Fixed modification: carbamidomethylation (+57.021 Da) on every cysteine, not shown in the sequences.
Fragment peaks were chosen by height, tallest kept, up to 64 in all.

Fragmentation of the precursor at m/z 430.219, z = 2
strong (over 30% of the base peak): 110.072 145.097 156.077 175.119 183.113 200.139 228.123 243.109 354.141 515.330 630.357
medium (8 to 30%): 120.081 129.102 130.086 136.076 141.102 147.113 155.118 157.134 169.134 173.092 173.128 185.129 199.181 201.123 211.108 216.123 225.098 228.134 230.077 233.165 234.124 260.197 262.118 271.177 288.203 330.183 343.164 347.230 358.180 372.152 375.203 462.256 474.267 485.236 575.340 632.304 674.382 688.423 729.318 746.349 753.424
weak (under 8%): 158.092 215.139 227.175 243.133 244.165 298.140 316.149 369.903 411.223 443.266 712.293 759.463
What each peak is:
110.072 Imm-H
120.081 Imm-F
156.077 y1
200.139 a2
211.108 b2-NH3
215.139 int LE-CO
225.098 y2-H2O
228.134 b2
234.124 int NF-CO
243.109 y2
243.133 int LE
262.118 int NF
354.141 y3-H2O
358.180 b3-NH3
372.152 y3
375.203 b3
485.236 y4
632.304 y5
729.318 y6-NH3
746.349 y6
Ranking:
  LNFLESH: almost certain, 99%
Modified residues: none | Molecular formula: C39H58N10O12 | Matched intensity: 43% | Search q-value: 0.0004 | Neutral mass: 858.423 Da | Specificity: one end was not made by the enzyme | Residues the ladder does not order: none

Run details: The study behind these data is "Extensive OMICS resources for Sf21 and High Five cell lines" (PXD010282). Species in the dataset: Spodoptera frugiperda and Trichoplusia ni. Sample details: strain: Sf21; material: cells; extract: tryptic peptides, high pH reversed-phase prefractionated; method: MaxQuant Andromeda peak list, HCD FTMS. Peptides were generated by digestion with trypsin. Multiply charged fragments may be listed at their singly charged m/z, since the data were charge-deconvoluted.